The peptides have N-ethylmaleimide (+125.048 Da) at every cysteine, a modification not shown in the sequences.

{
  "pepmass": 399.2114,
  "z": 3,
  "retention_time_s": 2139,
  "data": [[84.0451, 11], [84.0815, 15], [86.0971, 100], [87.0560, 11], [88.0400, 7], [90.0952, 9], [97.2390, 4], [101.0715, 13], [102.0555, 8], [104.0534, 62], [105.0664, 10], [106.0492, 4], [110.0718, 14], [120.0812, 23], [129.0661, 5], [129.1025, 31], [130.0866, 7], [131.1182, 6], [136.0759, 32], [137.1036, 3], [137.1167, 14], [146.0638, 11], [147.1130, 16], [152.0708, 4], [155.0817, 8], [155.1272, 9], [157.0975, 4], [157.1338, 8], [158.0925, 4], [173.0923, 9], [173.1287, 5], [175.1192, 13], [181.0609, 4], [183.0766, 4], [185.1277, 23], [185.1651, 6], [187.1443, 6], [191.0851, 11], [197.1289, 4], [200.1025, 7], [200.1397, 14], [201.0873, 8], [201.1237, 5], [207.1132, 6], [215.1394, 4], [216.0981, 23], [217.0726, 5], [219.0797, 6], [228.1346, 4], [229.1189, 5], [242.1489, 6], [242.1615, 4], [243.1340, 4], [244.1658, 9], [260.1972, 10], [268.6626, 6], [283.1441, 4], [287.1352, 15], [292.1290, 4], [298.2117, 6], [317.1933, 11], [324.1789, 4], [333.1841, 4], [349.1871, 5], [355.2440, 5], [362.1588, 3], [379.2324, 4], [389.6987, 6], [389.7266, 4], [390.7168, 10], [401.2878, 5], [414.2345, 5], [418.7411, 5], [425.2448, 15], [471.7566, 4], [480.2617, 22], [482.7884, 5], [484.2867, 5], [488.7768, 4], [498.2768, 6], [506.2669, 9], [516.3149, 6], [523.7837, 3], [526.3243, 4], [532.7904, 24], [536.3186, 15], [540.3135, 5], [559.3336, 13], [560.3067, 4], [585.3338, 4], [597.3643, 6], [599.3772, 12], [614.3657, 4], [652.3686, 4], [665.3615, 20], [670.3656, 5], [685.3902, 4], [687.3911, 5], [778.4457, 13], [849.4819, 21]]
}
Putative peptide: MSQAIEHTLR[+10.0083], near certain, 99%
Modifications: a heavy SILAC label on R10 | Chemical formula: C43[13C]6H84N12[15N]4O16S | Monoisotopic mass: 1194.6055 Da | Matched intensity: 40% | Bonds covered: 8 of 9 | Measured neutral mass: 1194.612 Da | Residues the ladder does not order: H7-T8
Fragment matches: imm. L/I at 86.10, imm. M at 104.05, y9++ at 532.79, y1 at 185.13, y7 at 849.48, y5 at 665.36, y7++ at 425.24, y4 at 536.32, internal SQA at 287.14, imm. H at 110.07, y6 at 778.45, imm. Q at 101.07, imm. E-H2O at 84.05, a2 at 191.09, imm. E at 102.06, b2 at 219.08, y2 at 298.21, y4++ at 268.66, y5-H2O++ at 324.18, y5++ at 333.18, y6++ at 389.73, y9-H2O++ at 523.78

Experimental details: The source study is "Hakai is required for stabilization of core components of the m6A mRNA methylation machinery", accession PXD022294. The sample was taken from Drosophila melanogaster. Digestion: trypsin. Instrument: Q Exactive Plus; fragmentation: HCD.